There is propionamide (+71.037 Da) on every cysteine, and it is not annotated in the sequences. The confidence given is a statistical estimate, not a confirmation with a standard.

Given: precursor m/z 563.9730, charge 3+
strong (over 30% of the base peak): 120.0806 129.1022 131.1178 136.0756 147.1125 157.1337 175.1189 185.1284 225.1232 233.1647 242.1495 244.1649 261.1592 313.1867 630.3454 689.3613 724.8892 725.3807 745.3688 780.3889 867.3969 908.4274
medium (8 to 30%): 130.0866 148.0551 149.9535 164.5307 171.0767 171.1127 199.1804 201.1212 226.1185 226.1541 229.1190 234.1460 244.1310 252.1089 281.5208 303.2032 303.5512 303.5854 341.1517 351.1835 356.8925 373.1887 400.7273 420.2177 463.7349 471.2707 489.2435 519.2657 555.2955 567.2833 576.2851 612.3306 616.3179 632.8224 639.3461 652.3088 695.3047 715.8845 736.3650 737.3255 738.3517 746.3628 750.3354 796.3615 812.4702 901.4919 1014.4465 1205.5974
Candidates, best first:
#1 IQALLDKYN(deam)EEKPK: 99%
Error: -0.8 ppm; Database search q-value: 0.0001; Protein match: Catalase (CAT, P00432); Neutral mass: 1688.897 Da
Peak assignments: 147.1125 = y1, 244.1649 = y2, 630.3454 = y5, 745.3688 = y6, 373.1887 = y6^2, 908.4274 = y7, 576.2851 = y9^2, 632.8224 = y10^2, 689.3613 = y11^2, 724.8892 = y12^2, 242.1495 = b2, 313.1867 = b3, 129.1022 = y1-18, 130.0866 = y1-17, 226.1541 = y2-18, 612.3306 = y5-18, 715.8845 = y12-18^2, 225.1232 = b2-17, 136.0756 = imm Y

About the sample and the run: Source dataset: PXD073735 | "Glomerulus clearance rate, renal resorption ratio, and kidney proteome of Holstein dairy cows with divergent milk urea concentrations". Sample: Bos taurus. Recorded for this sample: strain: German Holstein; material: kidney cortex and medulla; medium: total mixed ration, 15% crude protein. Proteins were proteolysed with trypsin. Instrument = Q Exactive HF.